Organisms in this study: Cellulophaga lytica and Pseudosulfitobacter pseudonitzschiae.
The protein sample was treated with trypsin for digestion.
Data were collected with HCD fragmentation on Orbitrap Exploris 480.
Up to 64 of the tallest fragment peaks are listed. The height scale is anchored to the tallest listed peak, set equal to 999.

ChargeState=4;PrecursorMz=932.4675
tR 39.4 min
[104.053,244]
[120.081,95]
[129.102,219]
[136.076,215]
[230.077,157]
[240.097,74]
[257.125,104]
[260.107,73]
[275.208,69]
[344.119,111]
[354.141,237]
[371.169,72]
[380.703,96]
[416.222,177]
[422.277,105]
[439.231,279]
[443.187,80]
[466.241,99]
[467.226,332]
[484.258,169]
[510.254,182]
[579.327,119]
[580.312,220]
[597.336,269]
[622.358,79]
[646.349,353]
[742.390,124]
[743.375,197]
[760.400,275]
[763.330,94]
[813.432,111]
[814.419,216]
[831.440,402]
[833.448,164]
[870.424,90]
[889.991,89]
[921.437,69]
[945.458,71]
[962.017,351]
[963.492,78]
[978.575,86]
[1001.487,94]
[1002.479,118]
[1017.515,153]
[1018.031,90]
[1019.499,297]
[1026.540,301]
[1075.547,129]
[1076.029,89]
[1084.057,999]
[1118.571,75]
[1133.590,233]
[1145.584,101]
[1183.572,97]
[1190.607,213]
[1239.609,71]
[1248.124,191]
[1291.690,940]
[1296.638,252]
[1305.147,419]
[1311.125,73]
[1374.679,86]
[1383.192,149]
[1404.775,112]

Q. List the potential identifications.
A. {"QQNILYAMGVNDNVDEGSINFIPTDKVEAEFKK": "high"}

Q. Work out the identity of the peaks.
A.
1084.057 → y19++
1291.690 → y11
1305.147 → y23++
831.440 → b7
646.349 → y11++
962.017 → y17++
467.226 → b4-NH3
1026.540 → y18++
1019.499 → b9
760.400 → b6
597.336 → b5
1296.638 → y23-NH3++
104.053 → immonium M
354.141 → b3-NH3
1133.590 → y20++
580.312 → b5-NH3
129.102 → y1-H2O
814.419 → b7-NH3
136.076 → immonium Y
1190.607 → y21++
743.375 → b6-NH3
1248.124 → y22++
484.258 → b4
833.448 → y14++
230.077 → internal ND
1383.192 → y25++
1075.547 → y19-NH3++
742.390 → b6-H2O
579.327 → b5-H2O
1002.479 → b9-NH3
1404.775 → y12
344.119 → internal NDN
813.432 → b7-H2O
422.277 → y3
257.125 → b2
466.241 → b4-H2O
120.081 → immonium F
1001.487 → b9-H2O
870.424 → y23+++
1018.031 → y18-NH3++
889.991 → y15++
978.575 → y8
1374.679 → y25-NH3++
443.187 → internal VNDN
622.358 → y5
1118.571 → b10
240.097 → b2-NH3
260.107 → internal AMG
371.169 → b3
945.458 → b8-NH3
1239.609 → y22-NH3++
275.208 → y2

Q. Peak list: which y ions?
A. y2, y3, y5, y8, y11, y12, y14, y15, y17, y18, y19, y20, y21, y22, y23 and y25.